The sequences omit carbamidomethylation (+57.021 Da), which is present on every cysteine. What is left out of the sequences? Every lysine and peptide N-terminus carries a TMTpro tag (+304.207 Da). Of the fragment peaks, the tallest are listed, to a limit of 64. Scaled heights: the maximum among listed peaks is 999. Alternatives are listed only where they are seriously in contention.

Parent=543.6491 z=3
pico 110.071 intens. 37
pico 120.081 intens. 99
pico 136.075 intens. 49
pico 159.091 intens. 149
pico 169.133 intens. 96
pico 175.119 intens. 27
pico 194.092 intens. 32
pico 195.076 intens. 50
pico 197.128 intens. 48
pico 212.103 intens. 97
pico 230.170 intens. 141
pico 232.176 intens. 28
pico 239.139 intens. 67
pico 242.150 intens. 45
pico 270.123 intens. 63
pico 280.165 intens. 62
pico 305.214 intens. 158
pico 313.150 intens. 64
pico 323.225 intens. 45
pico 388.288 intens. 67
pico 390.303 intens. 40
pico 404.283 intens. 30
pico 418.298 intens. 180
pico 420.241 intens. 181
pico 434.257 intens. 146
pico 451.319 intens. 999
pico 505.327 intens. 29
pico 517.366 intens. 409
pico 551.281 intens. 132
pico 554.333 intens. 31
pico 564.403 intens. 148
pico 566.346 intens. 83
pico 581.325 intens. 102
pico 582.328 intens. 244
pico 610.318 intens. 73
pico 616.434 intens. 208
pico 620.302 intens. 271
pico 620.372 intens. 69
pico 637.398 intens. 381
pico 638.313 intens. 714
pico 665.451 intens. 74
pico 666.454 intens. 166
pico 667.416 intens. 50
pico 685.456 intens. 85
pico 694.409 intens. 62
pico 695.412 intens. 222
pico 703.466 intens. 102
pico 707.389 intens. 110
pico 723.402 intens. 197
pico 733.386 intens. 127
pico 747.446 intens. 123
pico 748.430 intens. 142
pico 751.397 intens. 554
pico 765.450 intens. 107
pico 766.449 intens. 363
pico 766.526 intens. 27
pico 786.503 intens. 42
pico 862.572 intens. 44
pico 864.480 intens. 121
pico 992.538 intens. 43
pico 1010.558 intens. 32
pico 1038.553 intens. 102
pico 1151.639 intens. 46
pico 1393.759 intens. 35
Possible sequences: {"DMSIIQWK": "almost certain, 99%"}
Mods: only the fixed ones
Molecular formula: C62[13C]14H123N13[15N]4O19S
Calculated mass: 1627.9253 Da
Precursor error: +0.1 ppm
Share of listed intensity explained: 52%
From protein: Echinoderm microtubule-associated protein-like 4 (Eml4, Q3UMY5)
Position in protein: 867-874
Taxon: Mus musculus
Order taken from the database: none
Explained peaks: 451.32: y1, 637.40: y2, 765.45: y3, 420.24: b1, 551.28: b2, 638.31: b3, 751.40: b4, 864.48: b5, 992.54: b6, 620.37: y2-17, 747.45: y3-18, 748.43: y3-17, 620.30: b3-18, 733.39: b4-18, 610.32: a3, 723.40: a4, 242.15: int IQ, 159.09: immonium W, 305.21: tag ion

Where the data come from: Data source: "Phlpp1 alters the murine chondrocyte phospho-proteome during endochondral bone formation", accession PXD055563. Material from Mus musculus was analysed. The protease used was trypsin. The data come from Orbitrap Fusion Lumos.